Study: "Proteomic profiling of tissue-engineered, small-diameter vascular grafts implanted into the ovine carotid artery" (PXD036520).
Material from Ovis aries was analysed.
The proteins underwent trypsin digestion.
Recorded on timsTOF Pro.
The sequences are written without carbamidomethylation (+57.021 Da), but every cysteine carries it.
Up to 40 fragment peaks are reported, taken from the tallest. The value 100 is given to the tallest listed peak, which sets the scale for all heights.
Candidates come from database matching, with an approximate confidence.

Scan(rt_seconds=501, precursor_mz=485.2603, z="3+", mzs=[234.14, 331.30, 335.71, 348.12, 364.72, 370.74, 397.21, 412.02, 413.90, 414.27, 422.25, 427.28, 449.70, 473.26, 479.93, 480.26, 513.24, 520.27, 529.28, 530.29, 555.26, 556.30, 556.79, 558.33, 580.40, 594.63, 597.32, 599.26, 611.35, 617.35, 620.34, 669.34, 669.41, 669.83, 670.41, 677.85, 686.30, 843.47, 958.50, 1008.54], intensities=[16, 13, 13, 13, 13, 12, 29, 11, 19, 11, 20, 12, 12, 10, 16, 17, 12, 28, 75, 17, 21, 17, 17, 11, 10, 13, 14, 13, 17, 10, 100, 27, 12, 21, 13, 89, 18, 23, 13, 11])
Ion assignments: 234.14: y2, 397.21: y3, 599.26: y5, 686.30: y6, 556.30: y10^2, 620.34: y11^2, 413.90: y11^3, 677.85: y12^2, 529.28: b10^2, 669.34: y12-17^2, 520.27: b10-18^2
Proposed peptide: VDKRVGISSDYSK, very strong
Mods: none; Molecular formula: C62H104N18O22; Share of listed intensity explained: 51%; Bonds covered: 7 of 12; Measured neutral mass: 1452.759 Da; Order not shown by the fragments: R4-I7, S9-D10, S12-K13